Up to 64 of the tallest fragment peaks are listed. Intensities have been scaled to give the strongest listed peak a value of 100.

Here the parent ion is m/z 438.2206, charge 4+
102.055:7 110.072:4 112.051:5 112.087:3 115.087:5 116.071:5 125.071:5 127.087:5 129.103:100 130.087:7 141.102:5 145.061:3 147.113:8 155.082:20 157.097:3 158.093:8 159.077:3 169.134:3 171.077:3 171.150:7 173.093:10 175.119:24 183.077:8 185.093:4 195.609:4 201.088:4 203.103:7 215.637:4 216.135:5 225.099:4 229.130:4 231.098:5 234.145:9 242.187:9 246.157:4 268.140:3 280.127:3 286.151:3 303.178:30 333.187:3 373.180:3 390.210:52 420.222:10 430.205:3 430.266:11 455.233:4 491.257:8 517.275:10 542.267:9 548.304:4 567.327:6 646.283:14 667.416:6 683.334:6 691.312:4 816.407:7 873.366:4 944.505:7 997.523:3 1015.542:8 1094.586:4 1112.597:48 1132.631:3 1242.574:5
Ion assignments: 175.119 = y1 +R, 246.157 = y2 +A, 303.178 = y3 +G, 390.210 = y4 +S, 195.609 = y4^2+, 491.257 = y5 +T, 242.187 = b2 +LK, 158.093 = y1-17, 229.130 = y2-17, 286.151 = y3-17, 373.180 = y4-17, 102.055 = imm(E), 112.087 = imm(R-17)
Shortlist:
1. LKTEGPSKTDDSTSGAR 90%
Mods: none | Formula: C70H120N22O30 | Monoisotopic mass: 1748.8541 Da | Mass error: -0.4 ppm | Bonds covered: 6 of 16 | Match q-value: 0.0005 | Order not fixed by the main ion series: L1-K2, T3-S12

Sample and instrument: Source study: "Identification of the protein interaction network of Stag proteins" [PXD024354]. Organism(s): Homo sapiens. The study maps chromatin-bound STAG1 (SA1) interaction partners in HCT116 cells with and without acute auxin-induced RAD21 (cohesin) degradation. SA1 immunoprecipitations from untreated, auxin-treated, control siRNA and SA1 siRNA cells, plus IgG mock pulldowns, were compared by label-free quantification in three biological replicates. Sample details: strain: HCT116 RAD21-mAID-mClover OsTIR1; material: chromatin-bound protein immunoprecipitate. enzyme=trypsin. MS used: Q Exactive. Charge deconvolution was applied to those fragments whose charge was readable.